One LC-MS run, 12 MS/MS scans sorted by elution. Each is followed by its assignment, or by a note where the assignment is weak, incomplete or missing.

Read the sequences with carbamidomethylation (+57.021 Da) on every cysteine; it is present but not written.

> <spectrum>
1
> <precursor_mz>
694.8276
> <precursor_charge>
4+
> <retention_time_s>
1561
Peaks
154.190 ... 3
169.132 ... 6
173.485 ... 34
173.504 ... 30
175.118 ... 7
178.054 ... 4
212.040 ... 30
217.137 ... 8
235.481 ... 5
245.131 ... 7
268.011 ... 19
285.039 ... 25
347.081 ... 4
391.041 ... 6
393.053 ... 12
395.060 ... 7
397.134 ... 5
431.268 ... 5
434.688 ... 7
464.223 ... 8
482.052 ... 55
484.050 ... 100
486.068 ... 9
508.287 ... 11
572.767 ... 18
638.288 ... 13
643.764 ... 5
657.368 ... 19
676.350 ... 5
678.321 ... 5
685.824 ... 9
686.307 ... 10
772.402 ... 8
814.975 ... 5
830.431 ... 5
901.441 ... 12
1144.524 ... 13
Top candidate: no peptide assigned

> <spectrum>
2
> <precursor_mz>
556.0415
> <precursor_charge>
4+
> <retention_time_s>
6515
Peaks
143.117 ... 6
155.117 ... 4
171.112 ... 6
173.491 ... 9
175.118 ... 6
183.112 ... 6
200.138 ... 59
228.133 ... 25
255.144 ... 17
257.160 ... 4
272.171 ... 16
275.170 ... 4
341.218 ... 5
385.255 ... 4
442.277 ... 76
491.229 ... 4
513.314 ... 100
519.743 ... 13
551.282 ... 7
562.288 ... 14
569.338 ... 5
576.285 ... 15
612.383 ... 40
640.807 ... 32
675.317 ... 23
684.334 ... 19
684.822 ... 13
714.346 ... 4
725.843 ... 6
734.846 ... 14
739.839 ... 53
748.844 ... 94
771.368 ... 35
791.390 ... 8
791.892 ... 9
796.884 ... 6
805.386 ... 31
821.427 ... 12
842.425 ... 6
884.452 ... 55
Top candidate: no reliable match

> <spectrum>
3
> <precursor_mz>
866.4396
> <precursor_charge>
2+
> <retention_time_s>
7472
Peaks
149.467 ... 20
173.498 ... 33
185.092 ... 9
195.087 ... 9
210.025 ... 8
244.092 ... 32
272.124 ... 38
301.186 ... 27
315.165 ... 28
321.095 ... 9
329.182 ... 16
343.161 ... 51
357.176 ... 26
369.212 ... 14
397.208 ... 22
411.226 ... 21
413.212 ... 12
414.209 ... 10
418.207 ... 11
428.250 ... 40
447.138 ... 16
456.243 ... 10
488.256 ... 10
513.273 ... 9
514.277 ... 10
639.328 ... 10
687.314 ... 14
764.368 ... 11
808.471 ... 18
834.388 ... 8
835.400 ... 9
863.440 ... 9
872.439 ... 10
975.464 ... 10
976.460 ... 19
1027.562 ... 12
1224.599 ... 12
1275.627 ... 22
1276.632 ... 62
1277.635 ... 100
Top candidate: none found

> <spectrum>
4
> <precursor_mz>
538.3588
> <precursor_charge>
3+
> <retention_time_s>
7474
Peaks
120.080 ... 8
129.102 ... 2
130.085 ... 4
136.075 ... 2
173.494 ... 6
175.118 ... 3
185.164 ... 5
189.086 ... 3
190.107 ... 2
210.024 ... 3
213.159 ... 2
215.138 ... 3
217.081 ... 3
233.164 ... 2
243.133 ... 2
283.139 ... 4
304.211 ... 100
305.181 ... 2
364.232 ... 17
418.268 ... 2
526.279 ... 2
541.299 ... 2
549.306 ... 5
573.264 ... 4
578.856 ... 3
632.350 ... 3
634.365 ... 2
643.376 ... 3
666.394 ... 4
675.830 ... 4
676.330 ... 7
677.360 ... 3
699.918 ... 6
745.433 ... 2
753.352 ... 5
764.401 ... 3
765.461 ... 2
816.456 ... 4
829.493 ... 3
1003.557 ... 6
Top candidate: unknown

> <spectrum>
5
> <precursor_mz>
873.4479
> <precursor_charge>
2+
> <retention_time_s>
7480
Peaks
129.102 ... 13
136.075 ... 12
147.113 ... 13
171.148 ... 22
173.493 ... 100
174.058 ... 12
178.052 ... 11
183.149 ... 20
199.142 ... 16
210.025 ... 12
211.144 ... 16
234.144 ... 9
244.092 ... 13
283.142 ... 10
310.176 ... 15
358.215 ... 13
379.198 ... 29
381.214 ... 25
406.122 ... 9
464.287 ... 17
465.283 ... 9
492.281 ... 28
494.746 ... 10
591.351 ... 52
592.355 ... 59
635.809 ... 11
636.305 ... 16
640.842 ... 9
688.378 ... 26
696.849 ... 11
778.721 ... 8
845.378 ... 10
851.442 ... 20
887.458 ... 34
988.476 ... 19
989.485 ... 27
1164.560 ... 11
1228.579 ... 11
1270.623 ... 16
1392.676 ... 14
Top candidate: unassigned

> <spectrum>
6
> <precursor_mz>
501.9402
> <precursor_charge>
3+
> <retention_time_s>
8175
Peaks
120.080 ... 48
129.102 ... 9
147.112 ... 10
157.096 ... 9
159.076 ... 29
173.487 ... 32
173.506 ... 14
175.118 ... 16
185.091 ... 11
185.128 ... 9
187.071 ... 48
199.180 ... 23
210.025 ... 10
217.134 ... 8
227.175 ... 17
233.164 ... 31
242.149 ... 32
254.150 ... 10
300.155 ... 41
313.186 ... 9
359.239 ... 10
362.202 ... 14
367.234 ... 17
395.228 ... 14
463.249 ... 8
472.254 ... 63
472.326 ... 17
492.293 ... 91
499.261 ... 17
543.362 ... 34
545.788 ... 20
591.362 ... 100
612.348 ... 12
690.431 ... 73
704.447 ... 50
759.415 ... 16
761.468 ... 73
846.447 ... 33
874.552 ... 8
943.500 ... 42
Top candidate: DAILFPSFIHSQK picked at isotope +1 [90%]
Elemental formula: C71H107N17O19 | Matched intensity: 38% | Order taken from the database: D1-A2, S11-Q12
Identified fragments: 472.254 -> y8++ | 187.071 -> b2 | 120.080 -> imm(F) | 943.500 -> y8 | 300.155 -> b3 | 846.447 -> y7 | 159.076 -> a2 | 545.788 -> y9++ | 499.261 -> y4 | 759.415 -> y6 | 395.228 -> b4-H2O | 362.202 -> y3 | 612.348 -> y5 | 147.112 -> y1 | 129.102 -> y1-H2O | 463.249 -> y8-H2O++

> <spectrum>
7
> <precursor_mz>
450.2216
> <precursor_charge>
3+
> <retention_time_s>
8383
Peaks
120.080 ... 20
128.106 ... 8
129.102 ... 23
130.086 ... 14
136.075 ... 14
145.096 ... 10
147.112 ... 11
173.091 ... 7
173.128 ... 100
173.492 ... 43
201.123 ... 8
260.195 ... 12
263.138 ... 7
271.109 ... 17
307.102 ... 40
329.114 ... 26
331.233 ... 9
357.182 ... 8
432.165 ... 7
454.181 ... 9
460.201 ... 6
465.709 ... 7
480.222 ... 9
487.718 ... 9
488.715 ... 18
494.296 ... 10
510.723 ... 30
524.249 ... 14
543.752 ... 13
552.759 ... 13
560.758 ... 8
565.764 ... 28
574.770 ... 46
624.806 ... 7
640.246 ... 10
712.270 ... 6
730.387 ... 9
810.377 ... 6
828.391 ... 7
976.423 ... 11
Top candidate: not identified

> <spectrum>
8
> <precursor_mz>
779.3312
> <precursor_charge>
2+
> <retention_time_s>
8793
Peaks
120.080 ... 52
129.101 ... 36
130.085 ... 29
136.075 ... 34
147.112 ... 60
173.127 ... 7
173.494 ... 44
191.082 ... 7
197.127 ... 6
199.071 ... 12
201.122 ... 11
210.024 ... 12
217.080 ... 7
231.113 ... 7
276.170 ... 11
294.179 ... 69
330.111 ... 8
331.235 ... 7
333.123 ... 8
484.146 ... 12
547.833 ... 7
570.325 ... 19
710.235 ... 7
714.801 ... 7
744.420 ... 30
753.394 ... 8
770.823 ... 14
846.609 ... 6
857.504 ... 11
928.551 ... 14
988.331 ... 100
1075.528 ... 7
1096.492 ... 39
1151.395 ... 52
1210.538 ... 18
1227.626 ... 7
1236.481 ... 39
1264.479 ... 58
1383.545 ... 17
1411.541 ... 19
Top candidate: none found

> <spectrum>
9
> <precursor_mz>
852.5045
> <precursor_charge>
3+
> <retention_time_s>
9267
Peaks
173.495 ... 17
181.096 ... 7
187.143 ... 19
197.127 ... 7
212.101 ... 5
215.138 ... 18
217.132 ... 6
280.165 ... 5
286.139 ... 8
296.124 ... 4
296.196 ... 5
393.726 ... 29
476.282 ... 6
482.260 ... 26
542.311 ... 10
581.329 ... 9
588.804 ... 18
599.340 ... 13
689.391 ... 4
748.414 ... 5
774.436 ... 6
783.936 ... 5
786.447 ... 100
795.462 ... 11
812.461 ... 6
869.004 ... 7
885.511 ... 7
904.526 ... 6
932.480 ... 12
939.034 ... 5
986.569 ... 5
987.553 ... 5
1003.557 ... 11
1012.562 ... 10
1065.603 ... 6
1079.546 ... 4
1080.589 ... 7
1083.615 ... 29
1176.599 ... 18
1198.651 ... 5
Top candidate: no peptide assigned

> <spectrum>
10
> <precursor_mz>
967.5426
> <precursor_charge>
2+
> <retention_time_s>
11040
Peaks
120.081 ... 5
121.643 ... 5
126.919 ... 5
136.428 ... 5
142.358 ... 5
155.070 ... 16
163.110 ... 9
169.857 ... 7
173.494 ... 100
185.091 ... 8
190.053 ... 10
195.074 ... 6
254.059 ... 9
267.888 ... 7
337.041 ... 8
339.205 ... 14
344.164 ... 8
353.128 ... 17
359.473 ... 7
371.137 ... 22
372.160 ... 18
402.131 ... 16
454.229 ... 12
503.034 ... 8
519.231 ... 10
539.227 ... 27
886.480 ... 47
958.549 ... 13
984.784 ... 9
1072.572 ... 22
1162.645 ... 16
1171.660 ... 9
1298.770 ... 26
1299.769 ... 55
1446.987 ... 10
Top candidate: unidentified

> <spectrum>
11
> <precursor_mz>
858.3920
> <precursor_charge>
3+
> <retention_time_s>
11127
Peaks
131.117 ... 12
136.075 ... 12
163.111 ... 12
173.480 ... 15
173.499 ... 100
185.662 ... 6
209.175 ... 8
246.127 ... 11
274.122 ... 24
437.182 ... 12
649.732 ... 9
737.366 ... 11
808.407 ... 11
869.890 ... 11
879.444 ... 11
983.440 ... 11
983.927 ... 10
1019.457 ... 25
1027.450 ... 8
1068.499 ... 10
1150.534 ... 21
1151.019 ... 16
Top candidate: no reliable match

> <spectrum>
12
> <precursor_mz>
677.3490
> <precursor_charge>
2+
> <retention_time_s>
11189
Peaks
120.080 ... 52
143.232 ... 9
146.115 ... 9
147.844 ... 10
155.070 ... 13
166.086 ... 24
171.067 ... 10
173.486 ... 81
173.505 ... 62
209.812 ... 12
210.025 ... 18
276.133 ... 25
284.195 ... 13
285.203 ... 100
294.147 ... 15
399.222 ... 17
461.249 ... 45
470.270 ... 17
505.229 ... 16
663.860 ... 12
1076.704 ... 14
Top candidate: no confident match

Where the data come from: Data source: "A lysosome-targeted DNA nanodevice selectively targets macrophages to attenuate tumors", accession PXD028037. Sample origin: Mus musculus. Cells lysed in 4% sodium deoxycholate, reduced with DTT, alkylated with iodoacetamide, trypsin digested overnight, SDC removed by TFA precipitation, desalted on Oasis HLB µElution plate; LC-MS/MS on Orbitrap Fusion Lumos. The protein sample was treated with trypsin for digestion. Spectra were acquired by HCD fragmentation; the instrument was Orbitrap Fusion Lumos.